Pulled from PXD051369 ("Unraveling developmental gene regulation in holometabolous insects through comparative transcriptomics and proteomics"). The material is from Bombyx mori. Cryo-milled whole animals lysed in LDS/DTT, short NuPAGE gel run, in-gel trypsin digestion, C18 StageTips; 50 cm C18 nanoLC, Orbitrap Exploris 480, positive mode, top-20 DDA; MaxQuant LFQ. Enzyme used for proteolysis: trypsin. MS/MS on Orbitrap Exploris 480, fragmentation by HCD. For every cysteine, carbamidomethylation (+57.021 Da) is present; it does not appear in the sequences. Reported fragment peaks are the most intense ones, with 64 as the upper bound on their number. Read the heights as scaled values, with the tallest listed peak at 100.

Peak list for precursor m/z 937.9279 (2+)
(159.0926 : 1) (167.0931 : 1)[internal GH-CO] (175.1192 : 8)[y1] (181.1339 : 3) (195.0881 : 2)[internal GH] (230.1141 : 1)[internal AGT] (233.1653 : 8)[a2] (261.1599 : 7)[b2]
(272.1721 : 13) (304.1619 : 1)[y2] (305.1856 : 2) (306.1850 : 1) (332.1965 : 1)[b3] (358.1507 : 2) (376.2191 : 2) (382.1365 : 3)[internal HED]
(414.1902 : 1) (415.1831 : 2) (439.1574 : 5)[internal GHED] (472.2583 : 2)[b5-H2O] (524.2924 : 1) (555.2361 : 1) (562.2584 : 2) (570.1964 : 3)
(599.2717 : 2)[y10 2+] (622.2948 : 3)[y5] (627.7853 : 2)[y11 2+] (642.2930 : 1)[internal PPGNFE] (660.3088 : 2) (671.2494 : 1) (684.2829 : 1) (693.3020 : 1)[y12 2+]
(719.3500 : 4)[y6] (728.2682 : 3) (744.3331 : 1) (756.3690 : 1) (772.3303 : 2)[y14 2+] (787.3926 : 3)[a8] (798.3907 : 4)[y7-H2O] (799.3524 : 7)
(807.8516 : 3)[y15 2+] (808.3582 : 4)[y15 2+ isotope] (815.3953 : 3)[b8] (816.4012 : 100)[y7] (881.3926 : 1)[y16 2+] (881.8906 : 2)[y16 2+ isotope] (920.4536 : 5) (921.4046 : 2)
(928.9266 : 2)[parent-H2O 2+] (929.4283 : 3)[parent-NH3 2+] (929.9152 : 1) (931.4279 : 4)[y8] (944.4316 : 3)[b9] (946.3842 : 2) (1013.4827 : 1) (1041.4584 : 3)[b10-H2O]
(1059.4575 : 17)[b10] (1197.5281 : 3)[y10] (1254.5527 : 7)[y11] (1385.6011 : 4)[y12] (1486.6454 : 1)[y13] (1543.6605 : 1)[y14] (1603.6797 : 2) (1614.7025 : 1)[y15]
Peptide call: LFAGTMGHEDPPGNFER 0.99
PTMs: none
Formula: C82H119N23O26S
Calculated mass: 1873.8417 Da
Mass error: -0.3 ppm
Explained intensity: 77%
Bonds covered: 14 of 16
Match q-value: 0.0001
Organism: Bombyx mori
Precursor neutral mass: 1873.841 Da